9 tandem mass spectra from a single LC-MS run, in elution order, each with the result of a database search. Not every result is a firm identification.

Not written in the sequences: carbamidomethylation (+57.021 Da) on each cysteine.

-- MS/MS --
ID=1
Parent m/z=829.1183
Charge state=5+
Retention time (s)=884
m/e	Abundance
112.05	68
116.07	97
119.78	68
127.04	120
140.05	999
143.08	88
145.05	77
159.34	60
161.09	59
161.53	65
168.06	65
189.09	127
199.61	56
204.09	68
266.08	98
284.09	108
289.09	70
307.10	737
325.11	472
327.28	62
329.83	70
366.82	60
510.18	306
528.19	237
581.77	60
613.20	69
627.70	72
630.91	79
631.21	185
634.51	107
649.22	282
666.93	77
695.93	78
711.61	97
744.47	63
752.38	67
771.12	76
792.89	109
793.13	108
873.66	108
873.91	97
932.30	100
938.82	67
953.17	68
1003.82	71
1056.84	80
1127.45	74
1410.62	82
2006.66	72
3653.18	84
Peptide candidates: unidentified

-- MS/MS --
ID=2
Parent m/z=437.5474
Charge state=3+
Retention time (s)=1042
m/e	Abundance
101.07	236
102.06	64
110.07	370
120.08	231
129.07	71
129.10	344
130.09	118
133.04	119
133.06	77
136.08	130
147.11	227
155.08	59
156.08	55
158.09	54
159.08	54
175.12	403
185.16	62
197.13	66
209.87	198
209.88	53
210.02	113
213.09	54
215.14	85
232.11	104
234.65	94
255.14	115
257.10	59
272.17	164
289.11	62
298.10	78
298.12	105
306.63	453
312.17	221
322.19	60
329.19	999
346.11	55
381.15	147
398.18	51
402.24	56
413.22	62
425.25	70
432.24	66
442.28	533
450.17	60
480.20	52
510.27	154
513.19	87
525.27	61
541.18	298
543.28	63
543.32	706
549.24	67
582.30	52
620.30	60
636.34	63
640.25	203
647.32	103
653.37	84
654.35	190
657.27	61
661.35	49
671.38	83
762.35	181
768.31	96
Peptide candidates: no reliable match

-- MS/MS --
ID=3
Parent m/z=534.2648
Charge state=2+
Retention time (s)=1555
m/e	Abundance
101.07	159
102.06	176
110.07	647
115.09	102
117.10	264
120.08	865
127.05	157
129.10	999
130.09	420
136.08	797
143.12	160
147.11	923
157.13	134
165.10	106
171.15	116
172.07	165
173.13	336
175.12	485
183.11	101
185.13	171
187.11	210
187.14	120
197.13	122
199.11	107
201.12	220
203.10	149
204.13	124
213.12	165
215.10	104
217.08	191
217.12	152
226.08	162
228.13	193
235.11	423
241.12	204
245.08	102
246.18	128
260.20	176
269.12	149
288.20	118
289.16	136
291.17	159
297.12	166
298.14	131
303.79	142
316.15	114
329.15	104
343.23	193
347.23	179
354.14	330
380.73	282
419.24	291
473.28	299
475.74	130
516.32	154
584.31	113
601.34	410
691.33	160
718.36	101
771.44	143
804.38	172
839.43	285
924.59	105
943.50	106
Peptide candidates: none found

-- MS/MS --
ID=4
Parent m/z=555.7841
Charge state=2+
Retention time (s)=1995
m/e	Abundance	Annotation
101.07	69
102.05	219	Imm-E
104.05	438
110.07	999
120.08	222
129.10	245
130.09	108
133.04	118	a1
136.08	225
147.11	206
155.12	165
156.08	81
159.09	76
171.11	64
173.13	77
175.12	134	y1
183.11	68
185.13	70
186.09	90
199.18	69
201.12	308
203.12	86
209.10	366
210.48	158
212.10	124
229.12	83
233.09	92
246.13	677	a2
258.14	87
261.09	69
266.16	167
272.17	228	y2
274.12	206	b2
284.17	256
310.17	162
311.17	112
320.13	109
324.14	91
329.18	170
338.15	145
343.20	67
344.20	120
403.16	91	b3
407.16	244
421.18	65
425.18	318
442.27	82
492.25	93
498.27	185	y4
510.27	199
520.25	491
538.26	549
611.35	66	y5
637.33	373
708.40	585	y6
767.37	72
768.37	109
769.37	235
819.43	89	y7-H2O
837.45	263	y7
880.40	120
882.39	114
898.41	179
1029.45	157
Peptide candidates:
- CIEPLPEPR, probable, 90%

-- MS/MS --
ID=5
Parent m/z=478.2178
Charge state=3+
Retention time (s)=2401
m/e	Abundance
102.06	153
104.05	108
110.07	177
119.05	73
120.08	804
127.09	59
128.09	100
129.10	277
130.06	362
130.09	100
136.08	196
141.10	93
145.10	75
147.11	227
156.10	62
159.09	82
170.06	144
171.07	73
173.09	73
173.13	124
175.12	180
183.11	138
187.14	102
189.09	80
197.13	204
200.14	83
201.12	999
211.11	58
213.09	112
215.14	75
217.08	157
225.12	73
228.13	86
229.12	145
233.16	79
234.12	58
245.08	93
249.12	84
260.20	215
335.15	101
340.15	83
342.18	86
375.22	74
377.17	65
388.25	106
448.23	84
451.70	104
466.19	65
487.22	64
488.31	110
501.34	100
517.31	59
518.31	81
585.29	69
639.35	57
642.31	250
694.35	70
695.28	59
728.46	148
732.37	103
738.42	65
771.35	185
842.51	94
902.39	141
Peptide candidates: not identified

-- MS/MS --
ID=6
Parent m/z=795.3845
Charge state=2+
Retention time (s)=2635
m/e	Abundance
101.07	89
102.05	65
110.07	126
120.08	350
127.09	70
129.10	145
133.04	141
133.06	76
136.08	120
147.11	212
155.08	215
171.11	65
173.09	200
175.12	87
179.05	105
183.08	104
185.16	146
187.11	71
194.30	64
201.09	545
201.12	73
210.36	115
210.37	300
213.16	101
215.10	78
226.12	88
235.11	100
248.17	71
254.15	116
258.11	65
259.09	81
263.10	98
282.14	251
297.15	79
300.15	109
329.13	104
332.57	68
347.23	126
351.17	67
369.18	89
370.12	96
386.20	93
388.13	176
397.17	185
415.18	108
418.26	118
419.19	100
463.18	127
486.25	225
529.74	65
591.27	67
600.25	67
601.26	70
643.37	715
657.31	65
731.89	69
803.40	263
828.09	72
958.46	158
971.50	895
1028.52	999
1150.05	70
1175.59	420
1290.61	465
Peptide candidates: no confident match

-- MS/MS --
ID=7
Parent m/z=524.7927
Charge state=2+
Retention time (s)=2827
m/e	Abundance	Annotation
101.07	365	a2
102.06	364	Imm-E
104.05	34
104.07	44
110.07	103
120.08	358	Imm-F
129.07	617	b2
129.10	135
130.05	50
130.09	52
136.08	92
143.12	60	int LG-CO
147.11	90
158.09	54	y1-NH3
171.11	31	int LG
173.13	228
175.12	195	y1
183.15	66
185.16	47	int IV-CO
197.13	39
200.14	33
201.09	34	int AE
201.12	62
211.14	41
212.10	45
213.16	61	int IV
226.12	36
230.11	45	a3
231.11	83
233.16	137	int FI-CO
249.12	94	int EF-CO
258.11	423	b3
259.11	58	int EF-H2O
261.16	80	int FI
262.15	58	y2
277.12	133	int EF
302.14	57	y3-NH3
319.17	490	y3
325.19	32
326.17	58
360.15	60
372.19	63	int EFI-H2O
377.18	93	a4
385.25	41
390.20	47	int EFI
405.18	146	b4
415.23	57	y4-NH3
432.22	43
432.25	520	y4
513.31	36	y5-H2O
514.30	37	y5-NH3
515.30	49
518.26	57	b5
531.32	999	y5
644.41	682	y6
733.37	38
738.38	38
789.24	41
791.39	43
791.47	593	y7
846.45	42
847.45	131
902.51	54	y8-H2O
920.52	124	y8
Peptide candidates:
- GAEFIVLGSR, secure, 99%

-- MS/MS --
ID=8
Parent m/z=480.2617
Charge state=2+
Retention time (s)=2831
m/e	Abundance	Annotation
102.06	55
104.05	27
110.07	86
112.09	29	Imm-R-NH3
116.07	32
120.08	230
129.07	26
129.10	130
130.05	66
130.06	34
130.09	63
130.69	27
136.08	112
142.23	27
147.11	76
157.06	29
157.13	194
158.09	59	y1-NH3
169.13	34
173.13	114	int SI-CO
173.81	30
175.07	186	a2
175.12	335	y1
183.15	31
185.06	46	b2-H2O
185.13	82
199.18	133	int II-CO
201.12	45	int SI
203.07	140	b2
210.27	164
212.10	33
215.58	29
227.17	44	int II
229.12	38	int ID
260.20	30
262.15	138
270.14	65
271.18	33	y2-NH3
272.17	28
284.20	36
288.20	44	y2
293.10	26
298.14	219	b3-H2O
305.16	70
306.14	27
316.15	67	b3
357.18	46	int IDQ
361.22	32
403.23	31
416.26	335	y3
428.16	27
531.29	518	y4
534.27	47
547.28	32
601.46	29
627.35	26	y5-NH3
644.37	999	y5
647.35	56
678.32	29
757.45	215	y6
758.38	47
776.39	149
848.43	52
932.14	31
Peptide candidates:
- DSIIDQLR, probable, 95%

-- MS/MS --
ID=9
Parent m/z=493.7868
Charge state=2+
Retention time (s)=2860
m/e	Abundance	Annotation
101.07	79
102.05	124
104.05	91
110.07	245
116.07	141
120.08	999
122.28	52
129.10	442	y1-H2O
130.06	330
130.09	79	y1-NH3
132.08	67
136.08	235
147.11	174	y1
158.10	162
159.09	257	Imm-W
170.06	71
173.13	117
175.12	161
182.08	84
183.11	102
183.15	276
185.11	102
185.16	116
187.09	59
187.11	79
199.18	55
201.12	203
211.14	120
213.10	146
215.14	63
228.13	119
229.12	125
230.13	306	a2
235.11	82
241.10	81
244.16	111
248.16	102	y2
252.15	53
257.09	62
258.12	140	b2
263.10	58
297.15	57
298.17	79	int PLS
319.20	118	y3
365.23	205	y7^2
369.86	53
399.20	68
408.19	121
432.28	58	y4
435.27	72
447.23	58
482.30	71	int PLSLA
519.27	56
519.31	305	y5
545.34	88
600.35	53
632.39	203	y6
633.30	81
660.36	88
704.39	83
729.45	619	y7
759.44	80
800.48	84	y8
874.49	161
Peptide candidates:
- WAPLSLATK, secure, 99%

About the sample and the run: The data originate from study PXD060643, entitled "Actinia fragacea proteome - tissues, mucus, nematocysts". Source organism: Actinia fragacea. Conditions of this sample: extract: SDT buffer protein extract, trypsin digest. Digestion: trypsin. Which instrument? Q Exactive HF.